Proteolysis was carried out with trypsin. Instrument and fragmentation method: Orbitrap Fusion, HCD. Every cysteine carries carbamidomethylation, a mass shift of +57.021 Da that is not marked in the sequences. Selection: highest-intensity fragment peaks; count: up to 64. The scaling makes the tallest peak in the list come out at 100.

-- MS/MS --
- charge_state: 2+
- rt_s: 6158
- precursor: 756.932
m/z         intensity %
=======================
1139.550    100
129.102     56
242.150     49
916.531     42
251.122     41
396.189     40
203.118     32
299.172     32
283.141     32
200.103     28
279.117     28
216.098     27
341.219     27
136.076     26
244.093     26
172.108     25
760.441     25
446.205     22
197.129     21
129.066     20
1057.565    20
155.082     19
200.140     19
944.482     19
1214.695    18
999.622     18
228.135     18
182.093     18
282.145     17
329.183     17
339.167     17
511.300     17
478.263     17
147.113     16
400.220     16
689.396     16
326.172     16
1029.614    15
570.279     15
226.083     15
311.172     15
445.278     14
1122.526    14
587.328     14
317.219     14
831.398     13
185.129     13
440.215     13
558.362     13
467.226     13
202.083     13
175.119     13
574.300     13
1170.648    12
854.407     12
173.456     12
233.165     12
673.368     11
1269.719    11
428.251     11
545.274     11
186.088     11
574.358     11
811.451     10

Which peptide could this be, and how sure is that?
QAVGGAIGVAMLQGIK (very strong)

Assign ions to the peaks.
- 147.11: y1
- 317.22: y3
- 445.28: y4
- 558.36: y5
- 689.40: y6
- 760.44: y7
- 916.53: y9
- 1029.61: y10
- 1214.70: y13
- 200.10: b2
- 299.17: b3
- 129.10: y1-H2O
- 428.25: y4-NH3
- 182.09: b2-H2O
- 282.15: b3-NH3
- 339.17: b4-NH3
- 396.19: b5-NH3
- 467.23: b6-NH3
- 172.11: a2
- 186.09: int(GGA)
- 228.14: int(AVG)
- 242.15: int(GAI)
- 341.22: int(AIGV)

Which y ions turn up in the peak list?
y1, y3, y4, y5, y6, y7, y9, y10 and y13.